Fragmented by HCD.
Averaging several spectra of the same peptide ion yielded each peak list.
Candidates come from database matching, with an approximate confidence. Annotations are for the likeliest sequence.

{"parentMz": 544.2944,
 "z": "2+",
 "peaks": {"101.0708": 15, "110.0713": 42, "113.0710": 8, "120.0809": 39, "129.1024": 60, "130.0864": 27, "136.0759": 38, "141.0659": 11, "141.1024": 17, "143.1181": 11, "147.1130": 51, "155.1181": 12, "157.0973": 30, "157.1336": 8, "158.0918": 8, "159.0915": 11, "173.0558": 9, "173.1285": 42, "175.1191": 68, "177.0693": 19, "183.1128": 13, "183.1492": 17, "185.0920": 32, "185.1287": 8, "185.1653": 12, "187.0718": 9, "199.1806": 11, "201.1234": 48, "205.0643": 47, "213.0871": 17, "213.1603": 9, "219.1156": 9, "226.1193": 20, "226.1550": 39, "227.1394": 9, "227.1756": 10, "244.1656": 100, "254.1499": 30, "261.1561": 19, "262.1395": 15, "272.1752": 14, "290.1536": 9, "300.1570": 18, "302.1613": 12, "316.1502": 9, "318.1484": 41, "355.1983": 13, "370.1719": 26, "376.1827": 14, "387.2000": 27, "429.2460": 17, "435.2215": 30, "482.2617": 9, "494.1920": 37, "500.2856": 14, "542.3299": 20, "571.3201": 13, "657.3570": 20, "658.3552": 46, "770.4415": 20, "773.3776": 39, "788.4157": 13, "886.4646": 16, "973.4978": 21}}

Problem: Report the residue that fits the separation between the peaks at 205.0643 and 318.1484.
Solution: The two peaks differ by 113.0841; this matches leucine or isoleucine (L/I), residue mass 113.0841.

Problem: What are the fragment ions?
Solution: y1 +K 147.1130; y2 +P 244.1656; y4 +GQ 429.2460; y5 +I 542.3299; y6 +D 657.3570; y7 +L 770.4415; b2 +M[Oxidation]G 205.0643; b3 +L 318.1484; y1-18 129.1024; y1-17 130.0864; y2-18 226.1550; y2-17 227.1394; y3-17 355.1983; b2-64 141.0659; b3-64 254.1499; b5-64 482.2617; a2 177.0693; a3 290.1536; imm(Q) 101.0708

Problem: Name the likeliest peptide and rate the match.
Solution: M[Oxidation]GLLDIGQPK
Est. probability: 99%

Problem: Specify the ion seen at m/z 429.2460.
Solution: The ion y4 gives the peak at m/z 429.2460; it corresponds to the last 4 residues (GQPK), charge 1+.

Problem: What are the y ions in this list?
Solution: y1, y2, y4, y5, y6 and y7.

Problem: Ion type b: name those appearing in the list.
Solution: b2 and b3.

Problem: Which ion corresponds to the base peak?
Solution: The ion at m/z 244.1656 is y2, corresponding to the last 2 residues (PK), charge 1+.